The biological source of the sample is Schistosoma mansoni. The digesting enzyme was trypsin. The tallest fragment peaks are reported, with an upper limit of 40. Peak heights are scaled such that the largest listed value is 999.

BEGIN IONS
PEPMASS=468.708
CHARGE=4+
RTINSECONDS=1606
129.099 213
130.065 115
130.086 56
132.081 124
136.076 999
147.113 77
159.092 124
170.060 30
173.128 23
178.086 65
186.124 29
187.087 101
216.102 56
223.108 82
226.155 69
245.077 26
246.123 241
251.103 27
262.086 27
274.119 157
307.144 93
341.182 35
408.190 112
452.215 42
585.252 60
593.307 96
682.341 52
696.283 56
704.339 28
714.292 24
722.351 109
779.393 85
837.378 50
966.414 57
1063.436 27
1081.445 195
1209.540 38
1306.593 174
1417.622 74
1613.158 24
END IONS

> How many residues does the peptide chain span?
Length: 15 residues.

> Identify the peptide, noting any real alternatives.
YSWEPKDEDEGKTC[Carbamidomethyl]K - high, 99%

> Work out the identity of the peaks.
y1 147.113
y2 307.144
y3 408.190
y5 593.307
y6 722.351
y7 837.378
y8 966.414
y9 1081.445
y10 1209.540
y11 1306.593
b2 251.103
y1-NH3 130.086
y6-H2O 704.339
y9-H2O 1063.436
y12-H2O 1417.622
a2 223.108
internal GK 186.124
internal PK 226.155
internal DE 245.077
internal SW-CO 246.123
internal TC[Carbamidomethyl] 262.086
internal SW 274.119
internal PKD 341.182
internal PKDED 585.252
internal PKDEDE 714.292
imm. Y 136.076
imm. W 159.092